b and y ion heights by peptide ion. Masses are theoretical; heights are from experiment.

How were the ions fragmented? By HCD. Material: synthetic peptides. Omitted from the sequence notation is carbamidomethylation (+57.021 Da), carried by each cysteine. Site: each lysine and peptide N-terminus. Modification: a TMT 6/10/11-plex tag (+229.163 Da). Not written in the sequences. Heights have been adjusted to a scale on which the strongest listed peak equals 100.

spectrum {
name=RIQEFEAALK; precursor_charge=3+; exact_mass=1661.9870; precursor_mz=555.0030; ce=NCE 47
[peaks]
* 193.64 -> 19 (b1 2+);
* 250.18 -> 3 (b2 2+);
* 314.21 -> 17 (b3 2+);
* 376.28 -> 100 (y1);
* 378.73 -> 46 (b4 2+);
* 386.27 -> 19 (b1);
* 452.27 -> 21 (b5 2+);
* 489.36 -> 57 (y2);
* 499.36 -> 28 (b2);
* 516.79 -> 68 (b6 2+);
* 552.31 -> 25 (b7 2+);
* 560.40 -> 36 (y3);
* 587.82 -> 6 (b8 2+);
* 627.41 -> 7 (b3);
* 631.43 -> 28 (y4);
* 756.46 -> 17 (b4);
* 760.48 -> 7 (y5);
* 903.52 -> 5 (b5);
* 907.55 -> 3 (y6);
* 1032.57 -> 16 (b6);
* 1103.60 -> 9 (b7);
* 1174.64 -> 4 (b8)
}

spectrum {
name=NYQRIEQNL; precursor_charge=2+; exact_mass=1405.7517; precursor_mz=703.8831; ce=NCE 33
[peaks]
* 344.21 -> 25 (b1);
* 396.22 -> 25 (b4 2+);
* 517.29 -> 75 (b6 2+);
* 581.31 -> 50 (b7 2+);
* 638.34 -> 100 (b8 2+)
}

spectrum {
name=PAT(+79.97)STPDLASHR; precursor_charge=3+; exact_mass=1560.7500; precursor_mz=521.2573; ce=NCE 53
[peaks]
* 175.12 -> 100 (y1);
* 200.11 -> 3 (y3 2+);
* 312.18 -> 13 (y2);
* 327.22 -> 7 (b1);
* 398.21 -> 4 (y7 2+);
* 398.26 -> 57 (b2);
* 399.21 -> 24 (y3);
* 470.25 -> 35 (y4);
* 583.33 -> 37 (y5);
* 698.36 -> 26 (y6);
* 795.41 -> 7 (y7)
}

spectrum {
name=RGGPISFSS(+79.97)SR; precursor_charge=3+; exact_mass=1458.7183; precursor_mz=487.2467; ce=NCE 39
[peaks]
* 175.12 -> 100 (y1);
* 193.64 -> 8 (b1 2+);
* 222.15 -> 4 (b2 2+);
* 250.66 -> 17 (b3 2+);
* 262.15 -> 25 (y2);
* 299.19 -> 32 (b4 2+);
* 355.73 -> 22 (b5 2+);
* 386.27 -> 4 (b1);
* 399.25 -> 43 (b6 2+);
* 472.78 -> 30 (b7 2+);
* 500.31 -> 3 (b3);
* 516.30 -> 6 (b8 2+);
* 597.37 -> 5 (b4);
* 710.45 -> 4 (b5);
* 797.48 -> 8 (b6)
}

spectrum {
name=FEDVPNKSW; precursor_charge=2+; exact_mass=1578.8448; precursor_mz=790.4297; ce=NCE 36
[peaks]
* 377.24 -> 14 (b1);
* 506.28 -> 12 (b2);
* 621.31 -> 100 (b3);
* 644.87 -> 7 (b7 2+);
* 649.39 -> 6 (y3);
* 688.38 -> 4 (b8 2+);
* 720.38 -> 24 (b4);
* 763.43 -> 4 (y4);
* 817.43 -> 1 (b5);
* 860.48 -> 37 (y5);
* 931.47 -> 2 (b6);
* 959.55 -> 12 (y6);
* 1074.58 -> 3 (y7);
* 1203.62 -> 3 (y8)
}

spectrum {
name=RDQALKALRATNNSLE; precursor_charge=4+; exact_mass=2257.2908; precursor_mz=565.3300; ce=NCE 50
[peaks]
* 148.06 -> 100 (y1);
* 193.64 -> 23 (b1 2+);
* 251.15 -> 78 (b2 2+);
* 261.14 -> 17 (y2);
* 315.18 -> 16 (b3 2+);
* 350.70 -> 10 (b4 2+);
* 386.27 -> 30 (b1);
* 390.92 -> 17 (b6 3+);
* 407.24 -> 6 (b5 2+);
* 414.60 -> 29 (b7 3+);
* 452.29 -> 31 (b8 3+);
* 501.30 -> 40 (b2);
* 504.32 -> 7 (b9 3+);
* 520.31 -> 4 (y12 3+);
* 561.69 -> 8 (b11 3+);
* 585.87 -> 15 (b6 2+);
* 599.70 -> 21 (b12 3+);
* 621.39 -> 12 (b7 2+);
* 629.36 -> 8 (b3);
* 637.71 -> 14 (b13 3+);
* 677.93 -> 12 (b8 2+);
* 700.39 -> 5 (b4);
* 704.42 -> 4 (b15 3+);
* 813.48 -> 16 (b5)
}

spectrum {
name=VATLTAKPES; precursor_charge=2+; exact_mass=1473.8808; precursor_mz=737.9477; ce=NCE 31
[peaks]
* 329.24 -> 30 (b1);
* 332.15 -> 7 (y3);
* 400.28 -> 16 (b2);
* 501.32 -> 13 (b3);
* 572.38 -> 100 (b7 2+);
* 614.41 -> 13 (b4);
* 620.91 -> 3 (b8 2+);
* 685.43 -> 34 (b9 2+);
* 689.40 -> 10 (y4);
* 715.46 -> 12 (b5);
* 760.44 -> 10 (y5);
* 786.49 -> 9 (b6);
* 861.49 -> 12 (y6);
* 974.57 -> 6 (y7);
* 1075.62 -> 8 (y8);
* 1143.75 -> 4 (b7);
* 1146.66 -> 18 (y9)
}

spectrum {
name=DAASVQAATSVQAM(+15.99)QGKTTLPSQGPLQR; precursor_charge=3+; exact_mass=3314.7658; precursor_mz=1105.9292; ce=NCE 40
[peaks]
* 175.12 -> 32 (y1);
* 303.18 -> 7 (y2);
* 345.20 -> 56 (b1);
* 416.23 -> 46 (b2);
* 487.27 -> 59 (b3);
* 513.31 -> 11 (y4);
* 570.34 -> 23 (y5);
* 574.30 -> 91 (b4);
* 673.37 -> 57 (b5);
* 698.39 -> 8 (y6);
* 777.96 -> 4 (y12 2+);
* 785.43 -> 9 (y7);
* 801.43 -> 72 (b6);
* 806.47 -> 11 (y13 2+);
* 870.50 -> 9 (y14 2+);
* 872.47 -> 51 (b7);
* 882.48 -> 100 (y8);
* 943.50 -> 35 (b8);
* 995.56 -> 24 (y9);
* 1043.57 -> 4 (y17 2+);
* 1044.55 -> 16 (b9);
* 1131.58 -> 12 (b10);
* 1197.66 -> 26 (y11);
* 1230.65 -> 6 (b11);
* 1358.71 -> 8 (b12);
* 1429.75 -> 3 (b13);
* 1611.94 -> 9 (y13)
}